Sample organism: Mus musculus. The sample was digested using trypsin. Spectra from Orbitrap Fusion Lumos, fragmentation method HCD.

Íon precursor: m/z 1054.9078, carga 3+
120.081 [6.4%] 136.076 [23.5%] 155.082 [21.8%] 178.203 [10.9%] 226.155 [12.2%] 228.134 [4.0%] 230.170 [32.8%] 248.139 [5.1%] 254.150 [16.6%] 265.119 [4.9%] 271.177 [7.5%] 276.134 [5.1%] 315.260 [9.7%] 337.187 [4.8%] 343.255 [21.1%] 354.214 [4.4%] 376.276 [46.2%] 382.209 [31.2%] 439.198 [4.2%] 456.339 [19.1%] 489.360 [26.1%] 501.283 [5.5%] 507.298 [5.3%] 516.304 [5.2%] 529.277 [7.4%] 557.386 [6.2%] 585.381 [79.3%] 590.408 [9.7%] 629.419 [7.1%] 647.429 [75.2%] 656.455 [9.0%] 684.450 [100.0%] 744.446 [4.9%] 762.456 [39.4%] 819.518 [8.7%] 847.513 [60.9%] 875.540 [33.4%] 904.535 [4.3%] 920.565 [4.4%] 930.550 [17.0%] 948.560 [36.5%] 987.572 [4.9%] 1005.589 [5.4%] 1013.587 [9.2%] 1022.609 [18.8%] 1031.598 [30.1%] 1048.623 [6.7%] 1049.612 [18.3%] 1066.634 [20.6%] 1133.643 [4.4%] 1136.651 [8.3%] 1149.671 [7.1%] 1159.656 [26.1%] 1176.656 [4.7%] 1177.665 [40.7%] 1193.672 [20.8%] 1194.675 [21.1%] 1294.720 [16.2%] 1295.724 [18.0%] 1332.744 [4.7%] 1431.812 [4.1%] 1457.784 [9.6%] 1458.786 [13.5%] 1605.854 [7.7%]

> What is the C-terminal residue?
K (lysine).

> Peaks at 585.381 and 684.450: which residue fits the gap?
Difference 99.069, in line with valine (V) (residue mass 99.068).

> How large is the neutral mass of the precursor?
3161.702 Da, the result of (m/z minus 1.00728) times 3.

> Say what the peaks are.
ion	m/z
y1	376.276
y2	489.360
y3	590.408
y4	647.429
y5	762.456
y6	875.540
y7	1022.609
y8	1136.651
y9	1193.672
y10	1294.720
y11	1457.784
b1	343.255
b2	456.339
b3	585.381
b4	684.450
b5	847.513
b6	948.560
b7	1049.612
b8	1177.665
y4-H2O	629.419
y5-H2O	744.446
y7-NH3	1005.589
y9-NH3	1176.656
b6-H2O	930.550
b7-H2O	1031.598
b8-H2O	1159.656
a1	315.260
a3	557.386
a4	656.455
a5	819.518
a6	920.565
a8	1149.671
PG internal	155.082
VQ internal	228.134
QF-CO internal	248.139
PGV internal	254.150
YT internal	265.119
QF internal	276.134
QPGV internal	382.209
QFY internal	439.198
PGVQF internal	529.277
immonium F	120.081
immonium Y	136.076
intact tag	230.170
y9 iso1	1194.675
y10 iso1	1295.724
y11 iso1	1458.786

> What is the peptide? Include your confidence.
(+229.16)-ILEVYTTQPGVQFYTGNFLDGTLK(+229.16) (99%)